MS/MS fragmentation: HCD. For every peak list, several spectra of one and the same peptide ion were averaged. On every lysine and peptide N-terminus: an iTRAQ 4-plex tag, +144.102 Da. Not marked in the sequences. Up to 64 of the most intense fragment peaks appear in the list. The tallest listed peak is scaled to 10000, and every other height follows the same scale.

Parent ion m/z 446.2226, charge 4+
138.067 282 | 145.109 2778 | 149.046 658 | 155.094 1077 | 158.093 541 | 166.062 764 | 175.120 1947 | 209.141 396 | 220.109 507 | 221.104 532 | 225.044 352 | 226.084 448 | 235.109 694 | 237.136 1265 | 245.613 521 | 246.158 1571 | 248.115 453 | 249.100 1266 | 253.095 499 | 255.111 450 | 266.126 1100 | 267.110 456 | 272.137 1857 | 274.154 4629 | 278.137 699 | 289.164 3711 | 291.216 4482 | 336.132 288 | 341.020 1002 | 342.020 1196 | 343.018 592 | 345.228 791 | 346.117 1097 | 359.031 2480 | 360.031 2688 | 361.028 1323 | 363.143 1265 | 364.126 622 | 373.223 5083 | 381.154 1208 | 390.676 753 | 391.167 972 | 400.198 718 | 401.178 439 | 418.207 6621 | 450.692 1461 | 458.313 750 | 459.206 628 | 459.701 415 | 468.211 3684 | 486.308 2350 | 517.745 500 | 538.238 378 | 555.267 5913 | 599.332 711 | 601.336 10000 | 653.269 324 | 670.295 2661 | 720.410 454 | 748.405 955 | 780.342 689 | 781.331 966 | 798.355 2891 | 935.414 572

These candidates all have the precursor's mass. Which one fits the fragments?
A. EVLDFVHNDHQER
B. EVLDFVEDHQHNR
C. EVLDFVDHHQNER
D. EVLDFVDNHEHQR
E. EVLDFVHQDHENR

Result: E, EVLDFVHQDHENR. The number of matched b and y ions is 10 for A, 10 for B, 10 for C, 9 for D and 15 for E.

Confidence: 99%
Fragment ions: {"145.109": "tag ion", "158.093": "y1-NH3+", "175.120": "y1+", "209.141": "internal VH-CO", "237.136": "internal VH", "246.158": "a1+", "249.100": "internal HE-H2O", "253.095": "internal DH", "266.126": "internal HQ", "267.110": "internal HE", "272.137": "y2-NH3+", "274.154": "b1+", "278.137": "y4++", "289.164": "y2+", "345.228": "a2+", "373.223": "b2+", "381.154": "internal HQD", "390.676": "y6-H2O++", "391.167": "y6-NH3++", "400.198": "y3-H2O+", "401.178": "y3-NH3+", "418.207": "y3+", "458.313": "a3+", "459.206": "y7-H2O++", "459.701": "y7-NH3++", "468.211": "y7++", "486.308": "b3+", "517.745": "y8++", "538.238": "y4-NH3+", "555.267": "y4+", "601.336": "b4+", "653.269": "y5-NH3+", "670.295": "y5+", "720.410": "a5+", "748.405": "b5+", "780.342": "y6-H2O+", "781.331": "y6-NH3+", "798.355": "y6+", "935.414": "y7+"}